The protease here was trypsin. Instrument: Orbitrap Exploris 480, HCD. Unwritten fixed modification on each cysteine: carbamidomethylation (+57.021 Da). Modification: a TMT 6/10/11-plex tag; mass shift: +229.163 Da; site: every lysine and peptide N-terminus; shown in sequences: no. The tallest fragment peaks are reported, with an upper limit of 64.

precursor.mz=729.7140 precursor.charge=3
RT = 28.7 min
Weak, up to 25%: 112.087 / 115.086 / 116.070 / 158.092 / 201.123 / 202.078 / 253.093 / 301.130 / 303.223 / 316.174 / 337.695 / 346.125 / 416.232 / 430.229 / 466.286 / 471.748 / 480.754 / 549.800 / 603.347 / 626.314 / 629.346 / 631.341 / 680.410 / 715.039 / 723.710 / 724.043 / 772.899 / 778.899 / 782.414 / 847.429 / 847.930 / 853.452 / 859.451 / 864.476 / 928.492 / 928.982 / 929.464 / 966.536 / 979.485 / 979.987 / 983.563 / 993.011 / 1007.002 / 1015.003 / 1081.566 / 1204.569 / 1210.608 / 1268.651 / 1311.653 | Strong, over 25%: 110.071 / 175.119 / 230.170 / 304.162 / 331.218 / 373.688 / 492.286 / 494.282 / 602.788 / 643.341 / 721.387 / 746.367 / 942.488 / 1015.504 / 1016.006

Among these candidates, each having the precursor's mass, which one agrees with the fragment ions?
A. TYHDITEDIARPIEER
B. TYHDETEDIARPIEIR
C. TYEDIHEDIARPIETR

A. Matching the b and y ions to the spectrum gives 23 for A, 11 for B and 5 for C.

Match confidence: confident, 99%
Annotated peaks: 110.07 imm(H) | 112.09 imm(R-NH3) | 158.09 y1-NH3 | 175.12 y1 | 230.17 tag ion | 253.09 HD internal | 301.13 YH internal | 303.22 a1 | 304.16 y2 | 316.17 b3++ | 331.22 b1 | 346.13 TED internal | 373.69 b4++ | 430.23 b5++ | 466.29 a2 | 471.75 b6-H2O++ | 480.75 b6++ | 492.29 y8++ | 494.28 b2 | 549.80 y9++ | 602.79 b8++ | 603.35 a3 | 626.31 y5-NH3 | 631.34 b3 | 643.34 y5 | 721.39 y12++ | 723.71 precursor-H2O+++ | 724.04 precursor-NH3+++ | 746.37 b4 | 772.90 b11++ | 778.90 y13++ | 782.41 y6-NH3 | 847.43 y14++ | 847.93 y14++ isotope | 853.45 y7-NH3 | 859.45 b5 | 942.49 b14++ | 966.54 y8-NH3 | 983.56 y8 | 1007.00 b15++ | 1081.57 y9-NH3 | 1204.57 b8 | 1210.61 y10-NH3 | 1311.65 y11-NH3